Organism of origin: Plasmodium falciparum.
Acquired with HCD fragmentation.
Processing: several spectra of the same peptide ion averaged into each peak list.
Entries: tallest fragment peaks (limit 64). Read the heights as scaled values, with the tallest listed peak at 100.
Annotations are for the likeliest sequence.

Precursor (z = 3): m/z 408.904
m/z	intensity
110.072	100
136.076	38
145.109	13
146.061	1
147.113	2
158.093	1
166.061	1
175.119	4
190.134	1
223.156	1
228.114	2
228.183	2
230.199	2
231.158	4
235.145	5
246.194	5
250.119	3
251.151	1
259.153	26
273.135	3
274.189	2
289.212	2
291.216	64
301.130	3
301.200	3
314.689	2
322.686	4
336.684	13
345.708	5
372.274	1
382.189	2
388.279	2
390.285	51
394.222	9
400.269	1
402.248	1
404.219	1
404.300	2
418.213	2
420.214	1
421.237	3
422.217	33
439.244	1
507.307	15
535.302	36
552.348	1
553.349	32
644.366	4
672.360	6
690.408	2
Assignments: y1 +K(itraq4) at 291.216 | y2 +V at 390.285 | y3 +Y at 553.349 | y4 +H at 690.408 | y4^2 at 345.708 | y5^2 +L at 402.248 | b1 +(itraq4)-N at 259.153 | b2 +Y at 422.217 | b3 +L at 535.302 | b4 +H at 672.360 | b4^2 at 336.684 | b5^2 +Y at 418.213 | y1-17 at 274.189 | y2-18 at 372.274 | a1 at 231.158 | a2 at 394.222 | a3 at 507.307 | a4 at 644.366 | internal LH-28 at 223.156 | internal LH at 251.151 | internal HY-28 at 273.135 | internal HY at 301.130 | imm. H at 110.072 | imm. Y at 136.076 | whole tag at 145.109
Candidate: (itraq4)-NYLHYVK(itraq4) (99%)
PTMs: an iTRAQ 4-plex tag on the N-terminus and an iTRAQ 4-plex tag on K7
Cleavages seen: 6 of 6
Order not shown by the fragments: none